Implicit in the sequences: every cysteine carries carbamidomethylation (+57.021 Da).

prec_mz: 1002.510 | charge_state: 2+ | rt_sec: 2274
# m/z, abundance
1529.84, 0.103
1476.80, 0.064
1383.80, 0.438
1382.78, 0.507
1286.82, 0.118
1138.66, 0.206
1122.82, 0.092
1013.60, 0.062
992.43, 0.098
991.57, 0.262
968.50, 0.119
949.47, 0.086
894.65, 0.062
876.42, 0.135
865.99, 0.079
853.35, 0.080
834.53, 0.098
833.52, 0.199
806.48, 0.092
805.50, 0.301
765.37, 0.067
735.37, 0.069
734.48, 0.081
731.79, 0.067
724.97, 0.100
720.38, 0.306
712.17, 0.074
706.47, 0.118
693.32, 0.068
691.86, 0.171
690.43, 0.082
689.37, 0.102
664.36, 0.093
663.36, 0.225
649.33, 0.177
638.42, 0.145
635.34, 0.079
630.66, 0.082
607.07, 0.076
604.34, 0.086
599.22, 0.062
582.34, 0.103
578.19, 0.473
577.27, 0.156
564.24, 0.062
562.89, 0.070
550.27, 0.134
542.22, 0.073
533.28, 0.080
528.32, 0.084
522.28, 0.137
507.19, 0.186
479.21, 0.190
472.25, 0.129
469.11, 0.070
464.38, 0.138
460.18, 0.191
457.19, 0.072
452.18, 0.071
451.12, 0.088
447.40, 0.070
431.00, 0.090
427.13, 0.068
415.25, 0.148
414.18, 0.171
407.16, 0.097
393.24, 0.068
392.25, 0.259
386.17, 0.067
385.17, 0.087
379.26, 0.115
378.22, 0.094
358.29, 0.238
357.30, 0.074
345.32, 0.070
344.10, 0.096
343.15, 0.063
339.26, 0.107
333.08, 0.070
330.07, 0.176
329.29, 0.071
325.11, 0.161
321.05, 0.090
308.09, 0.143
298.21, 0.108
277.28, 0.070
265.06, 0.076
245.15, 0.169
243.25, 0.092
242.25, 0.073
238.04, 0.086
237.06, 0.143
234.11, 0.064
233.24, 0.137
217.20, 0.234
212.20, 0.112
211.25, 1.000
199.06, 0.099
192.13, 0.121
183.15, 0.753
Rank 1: YTPLFPFFSALAAAEGSSK
Est. probability: 0.99
Mods: none
Calculated monoisotopic mass: 2003.0040 Da
Matched intensity: 28%
Backbone bonds with an ion: 11 of 18
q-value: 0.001
From protein: isoleucine--tRNA ligase (CHLRE_16g651750v5, A8J9F3)
Observed mass: 2003.005 Da
Assignments: 378.22 = y4, 507.19 = y5, 578.19 = y6, 649.33 = y7, 720.38 = y8, 833.52 = y9, 991.57 = y11, 1138.66 = y12, 1382.78 = y14, 691.86 = y14²⁺, 1529.84 = y15, 765.37 = y15²⁺, 265.06 = b2, 1013.60 = b8, 217.20 = y2-NH3, 457.19 = b4-H2O, 604.34 = b5-H2O, 447.40 = a4, 834.53 = y9 13C, 992.43 = y11 13C, 1383.80 = y14 13C

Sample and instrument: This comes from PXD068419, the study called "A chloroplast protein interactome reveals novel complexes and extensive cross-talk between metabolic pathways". The sample under study is from Chlamydomonas reinhardtii. Experimental condition: material: cells; genotype: expressing Venus-3xFLAG-tagged chloroplast protein; treatment: anti-FLAG affinity purification; medium: TP medium, air bubbling, 150 umol photons m-2 s-1 light; extract: FLAG pull-down eluate, in-gel tryptic digest. Digestion protease: trypsin. MS/MS acquired on Orbitrap Fusion Lumos. Fragment masses are of low resolution, good to about 0.5 m/z.